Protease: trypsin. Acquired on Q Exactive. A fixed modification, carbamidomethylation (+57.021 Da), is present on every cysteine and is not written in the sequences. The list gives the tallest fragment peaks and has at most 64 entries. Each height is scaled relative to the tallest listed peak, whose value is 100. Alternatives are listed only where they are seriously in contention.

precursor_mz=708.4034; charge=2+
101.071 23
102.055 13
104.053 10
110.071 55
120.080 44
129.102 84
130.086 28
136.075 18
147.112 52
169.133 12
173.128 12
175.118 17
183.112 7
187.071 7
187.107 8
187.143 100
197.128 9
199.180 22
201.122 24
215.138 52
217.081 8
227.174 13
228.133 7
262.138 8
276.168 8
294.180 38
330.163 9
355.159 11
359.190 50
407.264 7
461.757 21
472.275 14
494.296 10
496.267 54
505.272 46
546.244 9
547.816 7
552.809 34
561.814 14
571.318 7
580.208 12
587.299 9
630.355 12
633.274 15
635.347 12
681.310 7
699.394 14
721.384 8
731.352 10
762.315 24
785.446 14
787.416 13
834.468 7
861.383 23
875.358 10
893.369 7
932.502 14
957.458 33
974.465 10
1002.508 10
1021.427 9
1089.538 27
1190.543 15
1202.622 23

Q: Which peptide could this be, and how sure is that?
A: RVSVELTHSLFK - firm, 99%

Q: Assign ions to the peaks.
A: 129.102 is y1-H2O, 110.071 is immonium H, 496.267 is b9-H2O(2+), 147.112 is y1, 505.272 is b9(2+), 120.080 is immonium F, 294.180 is y2, 552.809 is b10-H2O(2+), 130.086 is y1-NH3, 461.757 is b8(2+), 699.394 is p-H2O(2+), 561.814 is b10(2+), 785.446 is b7, 102.055 is immonium E, 635.347 is b11(2+), 630.355 is y11(2+), 494.296 is y4, 276.168 is y2-H2O, 571.318 is b5, 407.264 is y3
Likely also present: TILSSQTVDIPDK, charge 2, m/z 708.88; its peaks: 215.138 is b2, 262.138 is y2, 359.190 is y3, 472.275 is y4, 587.299 is y5, 787.416 is y7, 1002.508 is y9, 1089.538 is y10, 1202.622 is y11